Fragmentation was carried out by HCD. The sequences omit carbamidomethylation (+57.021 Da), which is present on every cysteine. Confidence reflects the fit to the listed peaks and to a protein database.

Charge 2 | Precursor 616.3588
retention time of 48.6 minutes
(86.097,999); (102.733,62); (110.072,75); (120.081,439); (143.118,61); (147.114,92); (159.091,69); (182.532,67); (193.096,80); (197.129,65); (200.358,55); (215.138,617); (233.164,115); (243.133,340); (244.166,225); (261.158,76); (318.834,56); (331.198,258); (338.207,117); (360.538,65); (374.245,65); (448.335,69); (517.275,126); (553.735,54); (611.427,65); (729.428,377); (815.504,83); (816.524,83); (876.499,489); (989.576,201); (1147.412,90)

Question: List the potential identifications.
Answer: EIIFLVWSPK
How sure: 0.99
Close rivals: none close

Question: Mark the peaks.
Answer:
y1	147.114
y2	244.166
y3	331.198
y4	517.275
y6	729.428
y7	876.499
y8	989.576
b2	243.133
b3-18	338.207
a2	215.138
int. IF-28	233.164
int. IF	261.158
int. IIF	374.245
immonium L/I	86.097
immonium F	120.081
immonium W	159.091

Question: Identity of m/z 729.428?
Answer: The m/z 729.428 peak is y6, meaning the last 6 residues (LVWSPK), charge 1+.

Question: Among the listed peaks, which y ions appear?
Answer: y1, y2, y3, y4, y6, y7 and y8.